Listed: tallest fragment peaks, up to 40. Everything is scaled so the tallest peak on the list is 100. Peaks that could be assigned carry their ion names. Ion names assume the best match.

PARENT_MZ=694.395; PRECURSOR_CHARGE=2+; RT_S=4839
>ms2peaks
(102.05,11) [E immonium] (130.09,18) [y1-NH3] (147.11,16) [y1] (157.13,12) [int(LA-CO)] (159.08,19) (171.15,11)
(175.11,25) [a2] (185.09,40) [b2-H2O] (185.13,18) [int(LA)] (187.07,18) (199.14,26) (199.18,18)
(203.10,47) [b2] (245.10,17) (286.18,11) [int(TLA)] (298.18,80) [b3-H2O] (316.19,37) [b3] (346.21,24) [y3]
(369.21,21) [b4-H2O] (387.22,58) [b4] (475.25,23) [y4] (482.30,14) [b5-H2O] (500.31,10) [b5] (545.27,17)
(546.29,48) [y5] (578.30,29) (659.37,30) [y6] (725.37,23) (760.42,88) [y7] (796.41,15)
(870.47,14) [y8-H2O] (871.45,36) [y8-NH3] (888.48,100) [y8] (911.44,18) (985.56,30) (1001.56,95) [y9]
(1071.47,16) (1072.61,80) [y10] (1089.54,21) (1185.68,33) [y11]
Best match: TTLALQTIAEAQK
Assignment confidence: 99%
Modified residues: none
Bond coverage: 10 of 12
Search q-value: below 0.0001
Observed mass: 1386.775 Da
Looks chimeric with: DAEC[Carbamidomethyl]DAFGFQAR, 2+, precursor 693.79. Ions: b2 (187.07); y5 (578.30); y6 (725.37); y7 (796.41); y8 (911.44); y9 (1071.47)

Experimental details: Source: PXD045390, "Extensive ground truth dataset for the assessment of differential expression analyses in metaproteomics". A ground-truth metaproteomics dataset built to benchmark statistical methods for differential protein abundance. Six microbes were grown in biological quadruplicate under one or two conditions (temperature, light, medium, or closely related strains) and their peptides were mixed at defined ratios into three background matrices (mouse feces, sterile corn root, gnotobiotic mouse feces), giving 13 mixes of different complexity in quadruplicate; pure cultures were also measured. Protease: trypsin. Acquired on Orbitrap Exploris 480 with HCD.